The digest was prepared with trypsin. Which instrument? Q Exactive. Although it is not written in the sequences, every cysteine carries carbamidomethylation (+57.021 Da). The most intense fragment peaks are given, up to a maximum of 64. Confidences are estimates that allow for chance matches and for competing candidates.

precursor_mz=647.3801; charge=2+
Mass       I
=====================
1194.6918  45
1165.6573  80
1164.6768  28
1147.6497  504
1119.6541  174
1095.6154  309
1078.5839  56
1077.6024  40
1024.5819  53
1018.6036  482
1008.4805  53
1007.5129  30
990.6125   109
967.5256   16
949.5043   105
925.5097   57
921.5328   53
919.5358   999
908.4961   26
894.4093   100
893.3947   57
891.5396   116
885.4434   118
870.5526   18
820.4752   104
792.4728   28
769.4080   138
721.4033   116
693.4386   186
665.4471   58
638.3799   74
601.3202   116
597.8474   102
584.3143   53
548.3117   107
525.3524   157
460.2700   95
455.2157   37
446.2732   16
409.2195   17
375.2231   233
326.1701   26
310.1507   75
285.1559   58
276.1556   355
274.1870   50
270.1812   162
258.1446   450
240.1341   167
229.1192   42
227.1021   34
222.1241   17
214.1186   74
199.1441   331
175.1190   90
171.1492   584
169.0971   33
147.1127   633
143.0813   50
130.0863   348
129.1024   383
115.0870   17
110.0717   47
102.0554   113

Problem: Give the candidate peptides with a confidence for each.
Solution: VVAVRPAPEVEK (high)

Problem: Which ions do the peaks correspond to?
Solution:
| m/z | ion |
|---|---|
| 102.0554 | E immonium |
| 129.1024 | y1-H2O |
| 130.0863 | y1-NH3 |
| 147.1127 | y1 |
| 169.0971 | int(PA) |
| 171.1492 | a2 |
| 199.1441 | b2 |
| 227.1021 | int(PE) |
| 229.1192 | int(EV) |
| 258.1446 | y2-H2O |
| 270.1812 | b3 |
| 276.1556 | y2 |
| 326.1701 | int(PEV) |
| 375.2231 | y3 |
| 455.2157 | int(PEVE) |
| 460.2700 | b9++ |
| 525.3524 | b5 |
| 548.3117 | y10++ |
| 597.8474 | y11++ |
| 601.3202 | y5 |
| 638.3799 | parent-H2O++ |
| 665.4471 | a7 |
| 693.4386 | b7 |
| 769.4080 | y7 |
| 891.5396 | a9 |
| 919.5358 | b9 |
| 925.5097 | y8 |
| 990.6125 | a10 |
| 1018.6036 | b10 |
| 1024.5819 | y9 |
| 1077.6024 | y10-H2O |
| 1078.5839 | y10-NH3 |
| 1095.6154 | y10 |
| 1119.6541 | a11 |
| 1147.6497 | b11 |
| 1194.6918 | y11 |